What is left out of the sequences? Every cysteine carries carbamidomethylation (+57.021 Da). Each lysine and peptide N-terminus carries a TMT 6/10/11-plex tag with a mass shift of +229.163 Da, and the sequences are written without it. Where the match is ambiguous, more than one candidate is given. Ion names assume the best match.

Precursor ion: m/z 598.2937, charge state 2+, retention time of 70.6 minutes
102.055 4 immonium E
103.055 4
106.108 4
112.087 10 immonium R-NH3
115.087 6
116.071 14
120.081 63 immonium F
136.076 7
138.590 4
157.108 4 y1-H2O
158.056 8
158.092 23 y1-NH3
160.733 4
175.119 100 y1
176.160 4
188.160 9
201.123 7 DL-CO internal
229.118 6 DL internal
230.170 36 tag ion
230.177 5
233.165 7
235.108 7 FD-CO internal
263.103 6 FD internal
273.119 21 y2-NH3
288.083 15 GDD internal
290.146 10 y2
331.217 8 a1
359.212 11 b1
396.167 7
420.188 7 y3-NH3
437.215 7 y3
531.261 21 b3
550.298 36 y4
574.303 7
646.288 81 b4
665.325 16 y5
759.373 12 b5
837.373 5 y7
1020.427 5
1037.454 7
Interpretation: EGDDLFDR [99%]
Modifications: only the fixed ones; Elemental formula: C48[13C]4H79N12[15N]O19; Calculated monoisotopic mass: 1194.5720 Da; Precursor error: +0.7 ppm; Explained intensity: 84%; Cleavages seen: 6 of 7; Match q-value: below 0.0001; Order taken from the database: G2-D3

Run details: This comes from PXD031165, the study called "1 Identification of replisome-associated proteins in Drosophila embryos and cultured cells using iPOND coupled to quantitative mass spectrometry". Sample species: Drosophila melanogaster. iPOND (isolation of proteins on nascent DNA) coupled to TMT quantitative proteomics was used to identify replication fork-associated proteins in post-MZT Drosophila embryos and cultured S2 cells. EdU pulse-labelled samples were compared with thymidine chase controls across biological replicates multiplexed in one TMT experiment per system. Sample details: material: whole embryos; time: 3-5 h after egg laying (post-MZT); extract: iPOND streptavidin pull-down of EdU-labelled nascent chromatin; multiplexed conditions: EdU pulse and thymidine chase replicates. The proteins had been digested by trypsin. MS2 fragmentation method: HCD.